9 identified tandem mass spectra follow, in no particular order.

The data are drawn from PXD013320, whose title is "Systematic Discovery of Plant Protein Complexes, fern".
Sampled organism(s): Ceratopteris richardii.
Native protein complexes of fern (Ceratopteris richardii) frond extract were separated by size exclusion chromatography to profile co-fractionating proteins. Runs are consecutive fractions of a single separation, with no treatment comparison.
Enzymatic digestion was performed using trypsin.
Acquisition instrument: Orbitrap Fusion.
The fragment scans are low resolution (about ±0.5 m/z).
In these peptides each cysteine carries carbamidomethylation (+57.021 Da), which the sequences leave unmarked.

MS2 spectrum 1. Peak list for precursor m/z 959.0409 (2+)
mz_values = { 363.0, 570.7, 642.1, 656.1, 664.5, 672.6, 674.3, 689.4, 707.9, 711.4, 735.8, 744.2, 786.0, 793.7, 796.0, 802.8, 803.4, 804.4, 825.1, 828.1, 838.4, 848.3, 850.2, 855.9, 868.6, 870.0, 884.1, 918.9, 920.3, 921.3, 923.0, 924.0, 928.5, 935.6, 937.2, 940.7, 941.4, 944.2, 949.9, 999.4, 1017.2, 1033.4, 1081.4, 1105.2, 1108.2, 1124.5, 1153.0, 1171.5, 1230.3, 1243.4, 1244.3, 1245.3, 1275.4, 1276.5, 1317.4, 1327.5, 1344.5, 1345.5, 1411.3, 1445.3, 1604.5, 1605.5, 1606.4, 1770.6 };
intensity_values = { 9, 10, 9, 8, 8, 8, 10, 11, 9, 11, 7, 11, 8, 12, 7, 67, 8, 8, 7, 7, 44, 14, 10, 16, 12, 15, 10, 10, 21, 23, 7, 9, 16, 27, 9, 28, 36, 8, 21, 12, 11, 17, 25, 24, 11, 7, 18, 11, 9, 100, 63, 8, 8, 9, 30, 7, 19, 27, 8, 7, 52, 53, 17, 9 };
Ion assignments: 920.3 is y8, 1033.4 is y9, 1243.4 is y11, 1344.5 is y12, 672.6 is y12^2, 1604.5 is y14, 802.8 is y14^2, 838.4 is y15^2, 674.3 is b6, 884.1 is b8, 1327.5 is y12-NH3, 656.1 is b6-H2O, 949.9 is prec-H2O^2, 1244.3 is y11+i, 1605.5 is y14+i
Candidates, best first:
1. QLAPYTPILPFEVLSTK, probability 90%
Formula: C92H145N19O25 | Theoretical neutral mass: 1916.0659 Da | Residues whose order the peaks leave open: Q1-L2, P4-Y5, P7-I8, P10-K17

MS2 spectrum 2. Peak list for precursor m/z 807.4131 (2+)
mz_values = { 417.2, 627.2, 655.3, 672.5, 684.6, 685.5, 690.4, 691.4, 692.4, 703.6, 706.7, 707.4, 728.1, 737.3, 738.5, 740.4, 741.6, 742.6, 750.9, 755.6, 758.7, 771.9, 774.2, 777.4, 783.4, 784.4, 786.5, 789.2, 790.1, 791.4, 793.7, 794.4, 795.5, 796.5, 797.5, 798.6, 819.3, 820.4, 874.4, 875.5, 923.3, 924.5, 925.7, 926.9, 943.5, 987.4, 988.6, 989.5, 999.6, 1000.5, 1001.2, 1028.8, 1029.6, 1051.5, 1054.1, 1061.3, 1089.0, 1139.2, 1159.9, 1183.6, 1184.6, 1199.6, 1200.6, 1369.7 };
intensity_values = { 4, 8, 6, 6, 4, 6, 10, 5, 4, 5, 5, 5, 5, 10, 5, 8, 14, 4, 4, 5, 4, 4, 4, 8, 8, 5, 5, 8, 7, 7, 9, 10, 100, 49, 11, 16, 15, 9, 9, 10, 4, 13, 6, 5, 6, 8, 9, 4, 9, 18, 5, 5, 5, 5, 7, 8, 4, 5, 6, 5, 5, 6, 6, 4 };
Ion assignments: 795.5 is y9, 999.6 is y11, 1199.6 is y13, 672.5 is b7, 819.3 is b8, 1183.6 is b12, 798.6 is prec-H2O^2, 796.5 is y9+i, 820.4 is b8+i, 1200.6 is y13+i
Candidates, best first:
1. TLAESLGM[Oxidation]PPGLGAGLN, probability 90%
Formula: C69H116N18O24S | Theoretical neutral mass: 1612.8131 Da | Residues whose order the peaks leave open: T1-E4, S5-L6, P9-L12, G13-N17

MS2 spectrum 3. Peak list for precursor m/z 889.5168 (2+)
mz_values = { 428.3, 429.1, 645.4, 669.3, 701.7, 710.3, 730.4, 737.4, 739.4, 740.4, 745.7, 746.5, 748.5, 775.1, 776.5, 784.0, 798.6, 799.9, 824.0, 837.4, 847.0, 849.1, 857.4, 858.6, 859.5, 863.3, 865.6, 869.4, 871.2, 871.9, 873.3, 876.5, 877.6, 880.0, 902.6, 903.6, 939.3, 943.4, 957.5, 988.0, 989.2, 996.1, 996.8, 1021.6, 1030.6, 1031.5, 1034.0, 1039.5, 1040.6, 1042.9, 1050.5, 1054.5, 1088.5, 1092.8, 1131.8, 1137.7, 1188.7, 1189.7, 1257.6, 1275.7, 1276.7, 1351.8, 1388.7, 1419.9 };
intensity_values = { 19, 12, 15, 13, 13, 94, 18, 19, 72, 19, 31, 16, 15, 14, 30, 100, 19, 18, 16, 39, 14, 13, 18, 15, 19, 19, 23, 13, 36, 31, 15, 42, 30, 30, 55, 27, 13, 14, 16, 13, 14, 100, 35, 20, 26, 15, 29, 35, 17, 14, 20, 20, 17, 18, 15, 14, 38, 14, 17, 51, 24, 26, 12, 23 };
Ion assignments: 739.4 is y7, 902.6 is y8, 1030.6 is y9, 1131.8 is y10, 1188.7 is y11, 1275.7 is y12, 1388.7 is y13, 776.5 is y14^2, 748.5 is b7, 876.5 is b8, 1039.5 is b9, 1419.9 is b13, 730.4 is b7-H2O, 859.5 is b8-NH3, 1021.6 is b9-H2O, 740.4 is y7+i, 877.6 is b8+i, 903.6 is y8+i, 1031.5 is y9+i, 1040.6 is b9+i, 1189.7 is y11+i, 1276.7 is y12+i
Candidates, best first:
1. LLYLSGTQYPILGALR, probability 99%
Formula: C84H136N20O22 | Theoretical neutral mass: 1777.0138 Da | Residues whose order the peaks leave open: P10-G13, A14-R16

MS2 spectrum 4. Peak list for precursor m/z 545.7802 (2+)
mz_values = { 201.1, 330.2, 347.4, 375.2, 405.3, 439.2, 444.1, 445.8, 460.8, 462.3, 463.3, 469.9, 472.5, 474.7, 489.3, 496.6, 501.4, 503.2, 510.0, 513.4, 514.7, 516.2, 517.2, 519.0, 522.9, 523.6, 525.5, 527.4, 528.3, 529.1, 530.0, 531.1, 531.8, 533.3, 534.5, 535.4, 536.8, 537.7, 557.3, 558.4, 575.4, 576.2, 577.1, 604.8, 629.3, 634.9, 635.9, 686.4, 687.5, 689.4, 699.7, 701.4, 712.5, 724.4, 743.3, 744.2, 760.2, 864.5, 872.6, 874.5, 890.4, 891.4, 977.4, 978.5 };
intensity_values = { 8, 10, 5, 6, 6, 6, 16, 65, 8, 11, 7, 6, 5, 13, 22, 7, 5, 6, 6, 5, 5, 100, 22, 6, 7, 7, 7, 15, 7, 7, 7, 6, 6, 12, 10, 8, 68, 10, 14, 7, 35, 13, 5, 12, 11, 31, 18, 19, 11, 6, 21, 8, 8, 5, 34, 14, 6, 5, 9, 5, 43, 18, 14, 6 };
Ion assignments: 516.2 is y4, 629.3 is y5, 686.4 is y6, 743.3 is y7, 890.4 is y8, 445.8 is y8^2, 977.4 is y9, 489.3 is y9^2, 201.1 is b2, 405.3 is b4, 462.3 is b5, 575.4 is b6, 330.2 is b3-H2O, 444.1 is b5-H2O, 557.3 is b6-H2O, 536.8 is prec-H2O^2, 517.2 is y4+i, 558.4 is b6-H2O+i, 576.2 is b6+i, 687.5 is y6+i, 744.2 is y7+i, 891.4 is y8+i, 978.5 is y9+i
Candidates, best first:
1. ISFGGLPEDR, probability 99%
Formula: C48H75N13O16 | Theoretical neutral mass: 1089.5455 Da | Residues whose order the peaks leave open: P7-R10

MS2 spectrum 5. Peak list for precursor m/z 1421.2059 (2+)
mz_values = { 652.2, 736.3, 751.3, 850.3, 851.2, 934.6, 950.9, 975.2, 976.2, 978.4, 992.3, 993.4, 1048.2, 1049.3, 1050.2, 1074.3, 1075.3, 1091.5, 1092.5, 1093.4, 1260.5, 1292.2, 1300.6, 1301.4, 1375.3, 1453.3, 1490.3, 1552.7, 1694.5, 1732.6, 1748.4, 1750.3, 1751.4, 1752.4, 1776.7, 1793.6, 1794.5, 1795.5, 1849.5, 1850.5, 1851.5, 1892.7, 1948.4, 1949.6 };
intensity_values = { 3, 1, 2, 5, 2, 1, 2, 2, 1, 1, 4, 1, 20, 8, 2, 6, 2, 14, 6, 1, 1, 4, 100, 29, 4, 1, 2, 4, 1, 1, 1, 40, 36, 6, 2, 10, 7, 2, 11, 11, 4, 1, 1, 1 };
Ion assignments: 1048.2 is y10, 1375.3 is y13, 1750.3 is y16, 1849.5 is y17, 1300.6 is y24^2, 992.3 is b9, 1091.5 is b10, 1694.5 is b15, 1793.6 is b16, 1074.3 is b10-NH3, 993.4 is b9+i, 1049.3 is y10+i, 1075.3 is b10-NH3+i, 1092.5 is b10+i, 1751.4 is y16+i, 1794.5 is b16+i, 1850.5 is y17+i
Candidates, best first:
1. IQPPTNELVVPYDDLVPVSEDSSEAK, probability 90%
Formula: C125H197N29O46 | Theoretical neutral mass: 2840.3967 Da | Residues whose order the peaks leave open: I1-Q2, P3-V9, P11-D13, D14-L15, P17-K26

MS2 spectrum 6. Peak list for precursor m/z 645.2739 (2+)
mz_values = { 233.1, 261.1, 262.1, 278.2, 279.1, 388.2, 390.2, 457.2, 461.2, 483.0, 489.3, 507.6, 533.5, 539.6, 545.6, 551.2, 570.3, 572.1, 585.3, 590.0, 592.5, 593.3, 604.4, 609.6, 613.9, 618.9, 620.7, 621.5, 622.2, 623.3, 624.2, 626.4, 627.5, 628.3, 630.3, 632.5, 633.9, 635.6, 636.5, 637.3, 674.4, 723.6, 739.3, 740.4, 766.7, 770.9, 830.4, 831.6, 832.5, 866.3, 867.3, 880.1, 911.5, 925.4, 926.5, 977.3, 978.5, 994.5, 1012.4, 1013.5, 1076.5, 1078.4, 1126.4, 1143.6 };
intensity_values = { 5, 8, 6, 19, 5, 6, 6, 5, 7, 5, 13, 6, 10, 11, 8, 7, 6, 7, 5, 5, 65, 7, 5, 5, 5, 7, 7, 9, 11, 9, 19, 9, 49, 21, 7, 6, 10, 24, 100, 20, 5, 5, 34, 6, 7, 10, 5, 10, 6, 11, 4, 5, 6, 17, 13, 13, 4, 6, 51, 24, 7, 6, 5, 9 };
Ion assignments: 390.2 is y3, 461.2 is y4, 624.2 is y5, 739.3 is y6, 925.4 is y7, 1012.4 is y8, 278.2 is b2, 551.2 is b4, 261.1 is y2 or b2-NH3, 636.5 is prec-H2O^2, 740.4 is y6+i, 926.5 is y7+i, 1013.5 is y8+i
Candidates, best first:
1. YNSWDYAENK, probability 99%
Formula: C58H76N14O20 | Theoretical neutral mass: 1288.5360 Da | Residues whose order the peaks leave open: Y1-N2, E8-K10

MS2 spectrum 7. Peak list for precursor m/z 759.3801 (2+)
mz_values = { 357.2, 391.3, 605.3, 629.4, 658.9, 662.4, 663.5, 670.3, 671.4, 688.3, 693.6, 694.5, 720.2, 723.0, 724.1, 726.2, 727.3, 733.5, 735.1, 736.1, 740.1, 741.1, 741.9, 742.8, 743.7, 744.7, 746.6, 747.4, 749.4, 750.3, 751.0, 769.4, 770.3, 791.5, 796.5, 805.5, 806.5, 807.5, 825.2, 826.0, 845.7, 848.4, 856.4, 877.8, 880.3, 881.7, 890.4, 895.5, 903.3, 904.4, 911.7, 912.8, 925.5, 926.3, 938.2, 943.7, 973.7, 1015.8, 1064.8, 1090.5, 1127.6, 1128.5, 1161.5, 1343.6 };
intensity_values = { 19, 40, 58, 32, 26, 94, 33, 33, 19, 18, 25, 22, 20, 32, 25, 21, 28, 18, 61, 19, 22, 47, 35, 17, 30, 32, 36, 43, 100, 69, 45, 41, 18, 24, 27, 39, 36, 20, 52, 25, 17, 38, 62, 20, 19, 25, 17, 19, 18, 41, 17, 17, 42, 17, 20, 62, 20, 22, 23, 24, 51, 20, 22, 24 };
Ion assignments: 605.3 is y4, 662.4 is y5, 749.4 is y6, 848.4 is y7, 1090.5 is y9, 1161.5 is y10, 357.2 is b4, 670.3 is b7, 769.4 is b8, 856.4 is b9, 1343.6 is b13, 895.5 is b10-H2O, 663.5 is y5+i, 770.3 is b8+i
Candidates, best first:
1. [Acetyl]-SGAVANQVSGPFWR, probability 99%
Formula: C68H100N20O20 | Theoretical neutral mass: 1516.7423 Da | Residues whose order the peaks leave open: S1-V4, N6-Q7, P11-W13

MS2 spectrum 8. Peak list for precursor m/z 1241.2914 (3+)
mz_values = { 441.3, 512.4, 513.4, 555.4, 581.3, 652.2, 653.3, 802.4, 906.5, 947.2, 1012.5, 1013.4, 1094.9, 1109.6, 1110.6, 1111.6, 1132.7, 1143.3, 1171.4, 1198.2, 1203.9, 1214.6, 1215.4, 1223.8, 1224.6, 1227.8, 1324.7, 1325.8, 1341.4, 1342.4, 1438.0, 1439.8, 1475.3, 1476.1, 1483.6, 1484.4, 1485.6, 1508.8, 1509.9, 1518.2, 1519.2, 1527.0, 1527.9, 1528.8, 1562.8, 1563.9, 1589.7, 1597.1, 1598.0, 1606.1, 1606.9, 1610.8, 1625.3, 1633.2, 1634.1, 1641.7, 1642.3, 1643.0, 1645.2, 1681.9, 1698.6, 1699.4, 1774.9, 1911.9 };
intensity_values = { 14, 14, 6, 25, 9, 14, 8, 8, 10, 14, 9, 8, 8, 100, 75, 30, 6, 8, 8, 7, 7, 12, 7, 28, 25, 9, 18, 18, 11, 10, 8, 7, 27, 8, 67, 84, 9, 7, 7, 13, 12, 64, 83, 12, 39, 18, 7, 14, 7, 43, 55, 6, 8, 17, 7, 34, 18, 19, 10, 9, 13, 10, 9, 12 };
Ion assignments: 802.4 is y6, 1012.5 is y8, 1109.6 is y9, 1223.8 is y10, 1324.7 is y11, 1438.0 is y12, 906.5 is y16^2, 1483.6 is y27^2, 1527.0 is y28^2, 1562.8 is y29^2, 1606.1 is y30^2, 1641.7 is y31^2, 1094.9 is y31^3, 1203.9 is y34^3, 441.3 is b4, 512.4 is b5, 1143.3 is b23^2, 1597.1 is y30-H2O^2, 581.3 is b6-H2O, 652.2 is b7-H2O, 947.2 is b19-H2O^2, 1214.6 is a13, 555.4 is y9^2 or y4-NH3, 513.4 is b5+i, 1110.6 is y9+i, 1325.8 is y11+i
Candidates, best first:
1. [Acetyl]-ADVLASASPTSTVHETTSLSSEALTNPPLTEHIFR, probability 90%
Formula: C161H257N43O58 | Theoretical neutral mass: 3720.8483 Da | Residues whose order the peaks leave open: D2-L4, P9-L19, S20-A23, P28-L29, T30-R35

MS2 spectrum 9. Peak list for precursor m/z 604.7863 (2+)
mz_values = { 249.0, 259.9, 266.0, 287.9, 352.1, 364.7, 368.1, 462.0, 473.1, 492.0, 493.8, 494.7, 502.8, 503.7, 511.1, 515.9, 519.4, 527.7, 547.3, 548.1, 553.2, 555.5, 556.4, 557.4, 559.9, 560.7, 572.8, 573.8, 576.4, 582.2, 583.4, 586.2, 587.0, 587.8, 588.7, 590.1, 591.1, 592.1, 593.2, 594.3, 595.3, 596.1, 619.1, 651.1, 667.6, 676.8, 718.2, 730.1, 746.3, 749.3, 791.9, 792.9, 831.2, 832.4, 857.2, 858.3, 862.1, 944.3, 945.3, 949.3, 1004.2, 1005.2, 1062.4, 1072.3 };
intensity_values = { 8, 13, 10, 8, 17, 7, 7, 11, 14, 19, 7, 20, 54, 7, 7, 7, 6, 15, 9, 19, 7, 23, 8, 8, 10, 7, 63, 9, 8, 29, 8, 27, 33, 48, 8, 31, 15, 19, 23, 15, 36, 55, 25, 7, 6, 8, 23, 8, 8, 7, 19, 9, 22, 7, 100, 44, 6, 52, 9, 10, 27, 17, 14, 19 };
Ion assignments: 259.9 is y2, 462.0 is y4, 590.1 is y5, 857.2 is y8, 1004.2 is y9, 502.8 is y9^2, 576.4 is y10^2, 619.1 is b6, 862.1 is b8, 949.3 is b9, 1062.4 is b10, 730.1 is b7-NH3, 352.1 is b3 or y6^2, 596.1 is prec-H2O^2, 591.1 is y5+i, 858.3 is y8+i, 1005.2 is y9+i
Candidates, best first:
1. GM[Oxidation]M[Oxidation]PGIQDSLK, probability 99%
Formula: C49H85N13O18S2 | Theoretical neutral mass: 1207.5577 Da | Residues whose order the peaks leave open: P4-I6